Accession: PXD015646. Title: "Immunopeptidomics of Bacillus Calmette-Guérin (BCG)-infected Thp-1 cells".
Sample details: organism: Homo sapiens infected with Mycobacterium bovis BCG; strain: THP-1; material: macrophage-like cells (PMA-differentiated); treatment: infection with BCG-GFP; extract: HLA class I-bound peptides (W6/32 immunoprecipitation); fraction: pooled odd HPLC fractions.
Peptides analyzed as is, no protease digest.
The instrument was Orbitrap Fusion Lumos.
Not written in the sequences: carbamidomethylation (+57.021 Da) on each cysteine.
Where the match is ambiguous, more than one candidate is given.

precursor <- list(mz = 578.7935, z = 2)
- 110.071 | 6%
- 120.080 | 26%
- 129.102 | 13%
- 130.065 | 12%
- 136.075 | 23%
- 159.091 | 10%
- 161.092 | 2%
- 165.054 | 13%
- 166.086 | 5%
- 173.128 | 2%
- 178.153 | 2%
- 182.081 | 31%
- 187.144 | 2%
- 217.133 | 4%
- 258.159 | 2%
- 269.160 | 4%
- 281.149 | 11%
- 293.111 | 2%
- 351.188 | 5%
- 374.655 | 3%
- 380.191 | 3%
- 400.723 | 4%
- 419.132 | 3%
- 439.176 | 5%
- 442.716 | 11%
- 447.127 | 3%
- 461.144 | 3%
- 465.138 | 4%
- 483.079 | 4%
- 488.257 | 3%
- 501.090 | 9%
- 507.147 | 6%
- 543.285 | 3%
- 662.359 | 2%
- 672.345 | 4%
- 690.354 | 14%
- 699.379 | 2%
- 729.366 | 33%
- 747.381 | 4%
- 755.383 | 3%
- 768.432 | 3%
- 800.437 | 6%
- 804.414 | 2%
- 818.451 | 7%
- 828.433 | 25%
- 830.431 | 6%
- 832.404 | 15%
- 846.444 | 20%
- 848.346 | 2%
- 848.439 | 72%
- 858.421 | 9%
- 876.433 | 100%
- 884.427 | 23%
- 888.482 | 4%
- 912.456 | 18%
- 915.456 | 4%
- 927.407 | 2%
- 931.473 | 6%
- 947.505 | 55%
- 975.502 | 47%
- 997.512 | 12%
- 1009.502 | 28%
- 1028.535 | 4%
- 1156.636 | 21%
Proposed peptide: FPSRTTWVY, confident
Precursor error: +1.0 ppm; Matched intensity: 62%; Stretches of unproven order: S3-R4
Peak annotations:
Imm-F	120.080
Imm-Y	136.075
Imm-W	159.091
y_1	182.081
a_2	217.133
y_2	281.149
b_4	488.257
internal-PSRTT	543.285
a_6	662.359
b_6-H2O	672.345
b_6	690.354
internal-PSRTTW	729.366
a_7	848.439
b_7-H2O	858.421
b_7	876.433
y_7	912.456
a_8	947.505
b_8	975.502
y_8	1009.502